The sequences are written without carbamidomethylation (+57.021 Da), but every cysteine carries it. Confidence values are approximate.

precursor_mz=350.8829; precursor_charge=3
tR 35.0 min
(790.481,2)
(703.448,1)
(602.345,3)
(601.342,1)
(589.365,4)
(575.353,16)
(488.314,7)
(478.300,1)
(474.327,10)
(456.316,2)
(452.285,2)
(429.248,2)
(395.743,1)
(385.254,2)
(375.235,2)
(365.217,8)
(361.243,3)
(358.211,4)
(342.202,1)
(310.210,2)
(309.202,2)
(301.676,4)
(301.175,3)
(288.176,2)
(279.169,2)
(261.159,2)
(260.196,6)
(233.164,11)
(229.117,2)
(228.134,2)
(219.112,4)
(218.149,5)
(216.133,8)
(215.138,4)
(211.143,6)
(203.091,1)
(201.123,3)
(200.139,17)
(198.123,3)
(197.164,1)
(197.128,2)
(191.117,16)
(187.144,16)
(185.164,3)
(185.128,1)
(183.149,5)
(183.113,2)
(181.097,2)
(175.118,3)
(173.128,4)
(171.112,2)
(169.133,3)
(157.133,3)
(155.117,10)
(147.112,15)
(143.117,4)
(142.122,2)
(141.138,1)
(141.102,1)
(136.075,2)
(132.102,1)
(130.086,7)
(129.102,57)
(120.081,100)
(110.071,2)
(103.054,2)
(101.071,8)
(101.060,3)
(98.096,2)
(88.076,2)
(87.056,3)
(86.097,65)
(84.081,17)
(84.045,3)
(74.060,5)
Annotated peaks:
74.060 → y1(2+)
84.081 → immonium K-NH3
86.097 → immonium L/I
120.081 → immonium F
129.102 → y1-H2O
130.086 → y1-NH3
147.112 → y1
183.113 → y3(2+)
183.149 → PI-CO internal
191.117 → FA-CO internal
198.123 → SK-H2O internal
200.139 → y2-H2O
201.123 → y2-NH3
211.143 → PI internal
216.133 → SK internal
218.149 → y2
219.112 → FA internal
233.164 → a2
261.159 → b2
358.211 → PIF internal
365.217 → y3
395.743 → y7(2+)
429.248 → PIFA internal
452.285 → y8(2+)
478.300 → y4
575.353 → y5
703.448 → y6
790.481 → y7
Peptide: FLSKPIFAK
Posterior probability: 99%
Elemental formula: C53H83N11O11
Monoisotopic mass: 1049.6274 Da
Explained intensity: 72%
Cleavages seen: 8 of 8
Order not shown by the fragments: none

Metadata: Conditions of this sample: material: liver. Enzyme: trypsin. Fragmented by HCD.